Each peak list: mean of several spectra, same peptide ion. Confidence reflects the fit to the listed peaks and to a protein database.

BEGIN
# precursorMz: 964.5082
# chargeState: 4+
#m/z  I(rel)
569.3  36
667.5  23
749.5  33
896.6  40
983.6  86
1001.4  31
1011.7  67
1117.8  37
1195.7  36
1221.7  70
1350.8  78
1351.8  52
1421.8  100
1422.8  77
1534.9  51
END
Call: LLLGLNC[+57.0215]ARPLEAISLPDATTTLAETHSFDLQAFR
Confidence in the match: fairly high
Mods: carbamidomethylation on C7
Intensity explained: 75%
Bonds covered: 9 of 34
Assigned peaks: 1421.8: y12, 983.6: y8, 1350.8: y11, 1221.7: y10, 1011.7: b9, 1351.8: y11+i, 1534.9: y13, 896.6: y7, 1117.8: y20(2+), 749.5: y6

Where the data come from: Sample: Zea mays. The spectra were recorded with HCD fragmentation. Fragment tolerance: 0.5 m/z.